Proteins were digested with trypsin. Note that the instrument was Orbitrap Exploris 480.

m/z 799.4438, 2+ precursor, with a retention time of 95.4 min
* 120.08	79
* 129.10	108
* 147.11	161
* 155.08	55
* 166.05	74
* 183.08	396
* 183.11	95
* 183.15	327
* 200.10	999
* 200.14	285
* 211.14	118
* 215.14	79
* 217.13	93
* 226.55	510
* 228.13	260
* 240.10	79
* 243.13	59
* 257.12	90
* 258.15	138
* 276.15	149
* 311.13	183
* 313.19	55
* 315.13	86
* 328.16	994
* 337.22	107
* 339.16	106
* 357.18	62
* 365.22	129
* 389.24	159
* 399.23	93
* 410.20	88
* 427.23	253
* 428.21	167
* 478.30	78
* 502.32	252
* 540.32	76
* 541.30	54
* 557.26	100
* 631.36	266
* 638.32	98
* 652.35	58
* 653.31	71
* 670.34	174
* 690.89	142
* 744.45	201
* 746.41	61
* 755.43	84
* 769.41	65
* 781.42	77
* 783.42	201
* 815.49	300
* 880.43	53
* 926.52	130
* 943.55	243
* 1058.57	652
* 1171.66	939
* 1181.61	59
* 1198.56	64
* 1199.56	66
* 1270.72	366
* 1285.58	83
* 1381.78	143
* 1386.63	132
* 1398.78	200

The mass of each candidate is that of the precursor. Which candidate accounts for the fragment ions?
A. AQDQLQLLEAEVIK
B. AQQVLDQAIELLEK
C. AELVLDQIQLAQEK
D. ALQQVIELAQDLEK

B, sequence AQQVLDQAIELLEK. Matches among the b and y ions: 4 for A, 15 for B, 3 for C and 6 for D.

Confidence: 99%
Peak annotations: 147.11 is y1+, 276.15 is y2+, 389.24 is y3+, 502.32 is y4+, 631.36 is y5+, 744.45 is y6+, 815.49 is y7+, 943.55 is y8+, 1058.57 is y9+, 1171.66 is y10+, 1270.72 is y11+, 1398.78 is y12+, 200.10 is b2+, 328.16 is b3+, 427.23 is b4+, 129.10 is y1-H2O+, 258.15 is y2-H2O+, 926.52 is y8-NH3+, 690.89 is y12-H2O++, 183.08 is b2-NH3+, 311.13 is b3-NH3+, 410.20 is b4-NH3+, 638.32 is b6-NH3+, 399.23 is a4+, 200.14 is QV-CO internal, 215.14 is IE-CO internal, 228.13 is QV internal, 243.13 is IE internal, 257.12 is QQ internal, 313.19 is QAI internal, 315.13 is DQA internal, 357.18 is LDQ internal, 428.21 is LDQA internal